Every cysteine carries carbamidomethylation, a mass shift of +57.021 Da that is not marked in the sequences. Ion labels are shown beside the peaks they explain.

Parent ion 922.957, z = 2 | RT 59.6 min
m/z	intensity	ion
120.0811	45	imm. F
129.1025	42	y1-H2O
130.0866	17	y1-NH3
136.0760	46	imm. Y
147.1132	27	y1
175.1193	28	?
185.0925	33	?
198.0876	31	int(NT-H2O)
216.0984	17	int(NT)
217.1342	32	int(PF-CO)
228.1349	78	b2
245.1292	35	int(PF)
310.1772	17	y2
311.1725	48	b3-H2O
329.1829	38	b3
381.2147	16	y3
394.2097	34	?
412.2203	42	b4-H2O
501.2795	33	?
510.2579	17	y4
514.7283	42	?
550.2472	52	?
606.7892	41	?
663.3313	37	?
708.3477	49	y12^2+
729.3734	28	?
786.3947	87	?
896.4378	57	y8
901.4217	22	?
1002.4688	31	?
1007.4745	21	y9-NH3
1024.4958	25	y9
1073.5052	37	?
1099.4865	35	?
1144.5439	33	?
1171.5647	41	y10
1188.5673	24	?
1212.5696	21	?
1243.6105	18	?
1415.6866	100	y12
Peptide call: LNTTPFFQGSEIEAYK, almost certain, 99%
Chemical formula: C85H125N19O27 | Monoisotopic mass: 1843.8992 Da | Intensity explained: 57% | Backbone bonds with an ion: 10 of 15 | Neutral mass: 1843.899 Da | Order not fixed by the main ion series: L1-N2, P5-F6, G9-I12

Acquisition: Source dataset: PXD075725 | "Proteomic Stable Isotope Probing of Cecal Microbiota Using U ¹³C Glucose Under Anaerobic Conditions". The sample: organism: mouse cecal microbiota; treatment: 100% U-13C glucose labelling; medium: deoxygenated M9 medium with 0.3 g/L sodium thioglycolate; setting: anaerobic incubation. The proteins had been digested by trypsin. Spectra were acquired by HCD fragmentation; the instrument was Orbitrap Fusion Lumos.